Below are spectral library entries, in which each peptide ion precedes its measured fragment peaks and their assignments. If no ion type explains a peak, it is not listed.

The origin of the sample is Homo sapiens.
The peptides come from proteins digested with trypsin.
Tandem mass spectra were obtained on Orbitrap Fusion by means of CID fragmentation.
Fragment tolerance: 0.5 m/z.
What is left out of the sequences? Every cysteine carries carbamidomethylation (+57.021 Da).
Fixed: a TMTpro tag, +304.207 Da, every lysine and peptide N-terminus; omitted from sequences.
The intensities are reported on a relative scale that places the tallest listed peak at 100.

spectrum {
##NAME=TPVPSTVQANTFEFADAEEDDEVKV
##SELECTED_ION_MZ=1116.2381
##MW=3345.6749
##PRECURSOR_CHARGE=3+
406.32 22 b1
532.43 11 y2-H2O
550.39 98 y2
551.35 18 y2+i
602.44 100 b3
603.37 24 b3+i
649.48 19 y3
765.58 21 b12-H2O²⁺
891.53 10 y13-H2O²⁺
893.48 11 y5
986.68 28 b7
987.65 19 b7+i
1008.61 14 y6
1041.24 23 b17²⁺
1096.65 28 b8-H2O or b18-H2O²⁺
1137.69 21 y7
1185.75 25 b9
1186.77 12 b9+i
1266.71 23 y8
1267.66 10 y8+i
1299.79 11 b10
1337.71 11 y9
1373.48 14 y22²⁺
1390.38 23 b23-H2O²⁺
1399.01 37 b23²⁺
1452.78 14 y10
1453.78 10 y10+i
1547.80 21 b12
1548.81 15 b12+i
1676.95 20 b13
1677.91 13 b13+i
1895.00 12 b15
}
Conf.: confident

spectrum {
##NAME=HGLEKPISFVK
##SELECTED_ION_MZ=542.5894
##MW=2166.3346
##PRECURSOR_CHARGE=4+
392.11 71 b5³⁺
442.15 4 b1
451.31 65 y1
462.16 88 b7³⁺
491.07 54 b8³⁺
497.93 44 y6²⁺
550.35 26 y2
551.38 6 y2+i
573.27 100 b10³⁺
587.48 92 b5²⁺
692.73 9 b7²⁺
697.50 22 y3
698.48 6 y3+i
735.85 15 b8²⁺
784.49 22 y4
785.51 13 y4+i
809.63 8 b9²⁺
994.54 7 y6
995.59 5 y6+i
}
Conf.: confident

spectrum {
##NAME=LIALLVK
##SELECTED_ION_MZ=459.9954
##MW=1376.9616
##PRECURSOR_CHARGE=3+
275.79 12 y2²⁺
332.31 10 y3²⁺
358.36 24 b4²⁺
414.79 100 b5²⁺
451.38 72 y1
452.36 10 y1+i
464.67 11 b6²⁺
550.42 41 y2
551.40 9 y2+i
602.46 7 b3
603.42 1 b3+i
663.50 2 y3
715.56 33 b4
716.57 12 b4+i
828.65 13 b5
829.67 7 b5+i
}
Conf.: confident

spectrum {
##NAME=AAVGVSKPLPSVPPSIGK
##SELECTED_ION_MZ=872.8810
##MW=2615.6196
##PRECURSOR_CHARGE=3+
451.72 33 y1 or y6²⁺
508.43 10 y2
611.41 27 b7²⁺
702.61 15 b5
716.47 52 b9²⁺
724.31 16 y16³⁺
789.60 20 b6
805.60 16 y5
806.64 10 y5+i
808.65 29 b11²⁺
849.25 56 b12-H2O²⁺
858.07 74 b12²⁺
902.63 100 y6
903.62 31 y6+i
958.41 10 y13²⁺
1001.91 9 y7
1036.47 10 y15²⁺
1121.44 9 y17²⁺
1185.74 28 y9
1221.93 8 b7
1395.98 9 y11
1715.13 9 b12
}
Conf.: confident

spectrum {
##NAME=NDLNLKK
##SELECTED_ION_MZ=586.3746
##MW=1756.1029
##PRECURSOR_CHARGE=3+
419.28 10 b1
451.30 43 y1
534.24 45 b2
580.39 42 prec-H2O³⁺
612.46 100 y5²⁺
647.30 9 b3
654.15 58 b6²⁺
670.01 16 y6²⁺
761.41 12 b4
}
Conf.: confident

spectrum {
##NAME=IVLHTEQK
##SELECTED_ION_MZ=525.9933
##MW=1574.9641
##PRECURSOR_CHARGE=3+
405.29 4 y4²⁺
434.91 11 b5²⁺
451.27 9 y1
452.30 2 y1+i
499.21 10 b6²⁺
517.37 8 b2
518.22 2 b2+i
520.20 100 prec-H2O³⁺
563.54 10 b7²⁺
579.41 8 y2
580.30 2 y2+i
630.51 9 b3
631.39 3 b3+i
708.54 10 y3
709.72 6 y3+i
767.44 3 b4
809.46 7 y4
810.52 3 y4+i
}
Conf.: confident